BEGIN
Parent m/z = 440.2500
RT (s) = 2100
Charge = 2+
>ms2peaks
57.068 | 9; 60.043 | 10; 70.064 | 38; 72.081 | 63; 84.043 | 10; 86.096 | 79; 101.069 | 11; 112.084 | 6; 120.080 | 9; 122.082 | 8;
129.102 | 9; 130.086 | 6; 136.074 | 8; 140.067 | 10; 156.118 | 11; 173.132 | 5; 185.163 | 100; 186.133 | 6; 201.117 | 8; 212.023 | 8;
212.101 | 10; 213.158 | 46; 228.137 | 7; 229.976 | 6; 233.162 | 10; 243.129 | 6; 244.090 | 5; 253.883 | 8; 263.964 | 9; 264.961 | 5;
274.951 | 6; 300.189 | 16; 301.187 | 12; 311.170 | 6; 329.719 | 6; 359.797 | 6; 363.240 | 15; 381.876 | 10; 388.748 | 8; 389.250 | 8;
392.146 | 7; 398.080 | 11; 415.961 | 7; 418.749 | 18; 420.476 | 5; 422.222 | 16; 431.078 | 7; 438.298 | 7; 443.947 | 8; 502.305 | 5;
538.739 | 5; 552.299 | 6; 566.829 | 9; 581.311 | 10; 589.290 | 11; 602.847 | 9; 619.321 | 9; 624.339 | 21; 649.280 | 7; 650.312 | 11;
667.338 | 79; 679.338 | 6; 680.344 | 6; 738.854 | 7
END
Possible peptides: no confident match
Measured neutral mass: 878.485 Da

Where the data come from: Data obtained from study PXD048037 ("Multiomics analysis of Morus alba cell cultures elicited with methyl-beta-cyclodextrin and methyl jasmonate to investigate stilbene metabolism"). The specimen is from Morus alba. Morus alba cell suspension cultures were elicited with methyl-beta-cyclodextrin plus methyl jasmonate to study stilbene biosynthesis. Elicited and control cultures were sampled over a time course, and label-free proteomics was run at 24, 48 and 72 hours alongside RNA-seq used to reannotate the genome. Conditions of this sample: material: suspension culture cells; extract: total protein, phenol extraction, tryptic digest. Digestion enzyme: trypsin. Acquisition details: instrument 6550 iFunnel Q-TOF LC/MS, fragmentation CID.